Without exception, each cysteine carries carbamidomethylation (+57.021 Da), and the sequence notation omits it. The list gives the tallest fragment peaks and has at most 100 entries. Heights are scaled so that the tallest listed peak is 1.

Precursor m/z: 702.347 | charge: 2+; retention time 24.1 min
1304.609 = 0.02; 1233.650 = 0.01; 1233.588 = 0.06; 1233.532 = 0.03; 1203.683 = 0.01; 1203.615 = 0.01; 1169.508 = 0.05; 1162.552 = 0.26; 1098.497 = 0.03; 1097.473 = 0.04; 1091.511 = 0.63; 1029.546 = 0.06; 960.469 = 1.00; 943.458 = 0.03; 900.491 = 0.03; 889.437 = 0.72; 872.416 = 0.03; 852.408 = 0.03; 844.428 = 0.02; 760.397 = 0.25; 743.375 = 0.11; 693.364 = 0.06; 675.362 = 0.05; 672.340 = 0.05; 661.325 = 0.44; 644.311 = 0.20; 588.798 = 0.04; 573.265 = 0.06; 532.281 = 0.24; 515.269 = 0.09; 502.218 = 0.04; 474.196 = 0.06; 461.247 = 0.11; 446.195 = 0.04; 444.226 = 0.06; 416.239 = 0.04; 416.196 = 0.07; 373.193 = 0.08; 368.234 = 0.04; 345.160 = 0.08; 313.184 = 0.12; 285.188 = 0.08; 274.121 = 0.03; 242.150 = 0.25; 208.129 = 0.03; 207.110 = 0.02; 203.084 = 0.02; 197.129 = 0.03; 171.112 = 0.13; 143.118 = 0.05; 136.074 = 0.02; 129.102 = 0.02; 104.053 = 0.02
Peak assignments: 461.25 [y(4)], 532.28 [y(5)], 661.33 [y(6)], 760.40 [y(7)], 889.44 [y(8)], 960.47 [y(9)], 1091.51 [y(10)], 1162.55 [y(11)], 1233.59 [y(12)], 1304.61 [y(13)], 171.11 [b(2)], 242.15 [b(3)], 313.18 [b(4)], 444.23 [b(5)], 515.27 [b(6)], 644.31 [b(7)], 743.38 [b(8)], 872.42 [b(9)], 943.46 [b(10)], 573.27 [y(11)-17^2], 143.12 [a(2)], 844.43 [a(9)], 203.08 [AM internal], 274.12 [AAM internal], 345.16 [AAAM internal], 104.05 [imm. M]
Candidate: VAAAMAEVEATNAR
Certainty: confident, 99%
Elemental formula: C57H98N18O21S
Theoretical neutral mass: 1402.6875 Da
Intensity explained: 82%
Bonds covered: 10 of 13
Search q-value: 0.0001

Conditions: Origin (species): Actinidia chinensis. Sample details: material: extracellular vesicles from pollen; treatment: germinated pollen; medium: germination medium (10% sucrose, boric acid, calcium nitrate). The sample was digested using trypsin. Instrument of acquisition: TripleTOF 6600.